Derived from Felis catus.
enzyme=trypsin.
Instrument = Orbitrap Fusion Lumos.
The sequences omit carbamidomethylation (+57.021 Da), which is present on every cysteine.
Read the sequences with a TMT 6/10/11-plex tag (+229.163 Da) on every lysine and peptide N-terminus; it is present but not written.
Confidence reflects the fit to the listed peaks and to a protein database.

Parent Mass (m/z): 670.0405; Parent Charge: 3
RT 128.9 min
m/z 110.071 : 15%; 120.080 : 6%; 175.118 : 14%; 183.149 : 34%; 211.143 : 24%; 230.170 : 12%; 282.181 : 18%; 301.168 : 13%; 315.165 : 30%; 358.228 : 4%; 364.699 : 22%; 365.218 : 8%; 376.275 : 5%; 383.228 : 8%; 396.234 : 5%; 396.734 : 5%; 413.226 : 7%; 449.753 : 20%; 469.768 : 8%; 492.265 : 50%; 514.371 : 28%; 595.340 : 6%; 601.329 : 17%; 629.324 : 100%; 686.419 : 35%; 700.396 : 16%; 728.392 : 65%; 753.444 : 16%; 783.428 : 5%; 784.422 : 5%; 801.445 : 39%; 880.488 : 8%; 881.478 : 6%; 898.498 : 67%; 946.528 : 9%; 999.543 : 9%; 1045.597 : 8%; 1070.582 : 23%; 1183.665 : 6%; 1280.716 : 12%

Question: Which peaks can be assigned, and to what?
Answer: y1 at 175.118 | y4 at 514.371 | y6 at 686.419 | y7 at 801.445 | y8 at 898.498 | y8++ at 449.753 | y9 at 999.543 | y10 at 1070.582 | y11 at 1183.665 | y12 at 1280.716 | b2 at 492.265 | b3 at 629.324 | b3++ at 315.165 | b4 at 728.392 | b4++ at 364.699 | b5++ at 413.226 | b6++ at 469.768 | y7-H2O at 783.428 | y7-NH3 at 784.422 | y8-H2O at 880.488 | y8-NH3 at 881.478 | a3 at 601.329 | a4 at 700.396 | internal-PL-CO at 183.149 | internal-PL at 211.143 | internal-PLA at 282.181 | internal-PLAT at 383.228 | imm(H) at 110.071 | imm(F) at 120.080 | cleaved tag at 230.170

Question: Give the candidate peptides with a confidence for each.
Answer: FDHVPLATPN[Deamidated]GDILIR
Estimated probability: 0.98

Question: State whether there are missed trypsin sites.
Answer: No, none.